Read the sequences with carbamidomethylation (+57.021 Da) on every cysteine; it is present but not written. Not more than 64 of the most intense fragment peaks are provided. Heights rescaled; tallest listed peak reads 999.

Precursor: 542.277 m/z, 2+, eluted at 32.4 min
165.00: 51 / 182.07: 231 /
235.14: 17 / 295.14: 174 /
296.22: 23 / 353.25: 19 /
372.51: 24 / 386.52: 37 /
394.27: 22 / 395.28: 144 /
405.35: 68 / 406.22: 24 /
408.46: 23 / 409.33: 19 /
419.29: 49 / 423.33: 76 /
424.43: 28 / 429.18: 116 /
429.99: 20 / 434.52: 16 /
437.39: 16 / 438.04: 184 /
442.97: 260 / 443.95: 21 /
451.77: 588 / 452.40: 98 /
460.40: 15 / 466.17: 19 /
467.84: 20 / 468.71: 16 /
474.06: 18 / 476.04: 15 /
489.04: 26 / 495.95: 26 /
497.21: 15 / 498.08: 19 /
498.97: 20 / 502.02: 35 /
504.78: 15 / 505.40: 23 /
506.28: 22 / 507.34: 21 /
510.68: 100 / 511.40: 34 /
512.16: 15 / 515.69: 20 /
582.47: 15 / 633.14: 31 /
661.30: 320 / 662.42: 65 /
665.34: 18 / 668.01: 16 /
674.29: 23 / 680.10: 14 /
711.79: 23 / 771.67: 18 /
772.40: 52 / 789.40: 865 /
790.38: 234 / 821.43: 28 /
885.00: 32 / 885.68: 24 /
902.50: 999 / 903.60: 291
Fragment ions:
182.07 → y1
295.14 → y2
423.33 → y3
821.43 → y6
419.29 → b3
661.30 → b5
789.40 → b6
395.28 → b6^2
902.50 → b7
451.77 → b7^2
772.40 → b6-NH3
442.97 → b7-H2O^2
424.43 → y3 13C
662.42 → b5 13C
790.38 → b6 13C
903.60 → b7 13C
Sequences that fit:
  DFREIQIY (firm, 99%)
Molecular formula: C50H74N12O15 | Calculated monoisotopic mass: 1082.5397 Da | Bonds covered: 5 of 7 | Taxon: Homo sapiens | Observed mass: 1082.539 Da

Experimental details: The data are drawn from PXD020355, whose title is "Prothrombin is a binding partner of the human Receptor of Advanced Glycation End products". The sample was obtained from Homo sapiens. Recorded for this sample: material: plasma; extract: pull-down eluate, SDS-PAGE gel band, trypsin and chymotrypsin in-gel digest; fraction: gel spot 35. Protein digestion was performed with chymotrypsin. Fragmentation: CID; instrument: LTQ Orbitrap. MS2 resolution: low (0.5 m/z tolerance).